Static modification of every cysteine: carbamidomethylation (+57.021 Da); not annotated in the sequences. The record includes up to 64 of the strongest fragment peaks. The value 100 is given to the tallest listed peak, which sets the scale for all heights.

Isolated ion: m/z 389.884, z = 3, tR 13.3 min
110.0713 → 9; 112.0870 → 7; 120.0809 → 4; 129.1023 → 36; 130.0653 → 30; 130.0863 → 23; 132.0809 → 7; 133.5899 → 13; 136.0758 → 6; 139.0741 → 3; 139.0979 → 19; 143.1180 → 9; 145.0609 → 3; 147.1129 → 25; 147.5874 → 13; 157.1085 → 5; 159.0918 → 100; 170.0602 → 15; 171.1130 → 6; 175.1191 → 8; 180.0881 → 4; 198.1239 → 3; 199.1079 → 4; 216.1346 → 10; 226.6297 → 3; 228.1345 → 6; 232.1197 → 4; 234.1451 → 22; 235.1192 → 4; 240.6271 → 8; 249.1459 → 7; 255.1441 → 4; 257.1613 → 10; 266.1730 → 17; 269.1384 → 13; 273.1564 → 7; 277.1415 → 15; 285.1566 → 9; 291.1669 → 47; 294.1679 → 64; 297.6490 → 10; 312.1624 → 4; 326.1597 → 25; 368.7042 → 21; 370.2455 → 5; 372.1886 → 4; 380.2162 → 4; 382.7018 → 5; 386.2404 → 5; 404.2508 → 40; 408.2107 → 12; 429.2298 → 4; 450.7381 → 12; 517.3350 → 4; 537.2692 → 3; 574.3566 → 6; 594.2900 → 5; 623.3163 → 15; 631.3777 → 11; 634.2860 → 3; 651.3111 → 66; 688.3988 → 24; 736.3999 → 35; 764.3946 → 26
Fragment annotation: 147.1129 is y1 +K, 234.1451 is y2 +S, 291.1669 is y3 +G, 404.2508 is y4 +L, 517.3350 is y5 +I, 574.3566 is y6 +G, 631.3777 is y7 +G, 688.3988 is y8 +G, 294.1679 is b2 +RH, 147.5874 is b2^2, 240.6271 is b3^2 +W, 537.2692 is b4 +G, 269.1384 is b4^2, 594.2900 is b5 +G, 297.6490 is b5^2, 651.3111 is b6 +G, 326.1597 is b6^2, 764.3946 is b7 +I, 382.7018 is b7^2, 129.1023 is y1-H2O, 130.0863 is y1-NH3, 216.1346 is y2-H2O, 273.1564 is y3-H2O, 386.2404 is y4-H2O, 429.2298 is y9-NH3^2, 277.1415 is b2-NH3, 139.0741 is b2-NH3^2, 634.2860 is b6-NH3, 266.1730 is a2, 623.3163 is a6, 736.3999 is a7, 143.1180 is GI-CO internal, 145.0609 is GS internal, 171.1130 is GI internal, 228.1345 is GGI internal, 285.1566 is GGGI internal, 110.0713 is imm(H), 112.0870 is imm(R-NH3), 159.0918 is imm(W)
Interpretation: RHWGGGILGSK
Estimated probability: 99%
Also possible: none found
Mods: none | Molecular formula: C52H82N18O13 | Cleavages seen: 9 of 10 | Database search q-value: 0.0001 | Measured neutral mass: 1166.630 Da

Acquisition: The sample derives from Drosophila melanogaster. Recorded for this sample: material: ovary; genotype: transgenic Zucchini-TurboID; treatment: bait: Zucchini-TurboID; extract: streptavidin-enriched biotinylated peptides. Proteins were proteolysed with trypsin. The measurements used Orbitrap Eclipse as the mass spectrometer and HCD for fragmentation.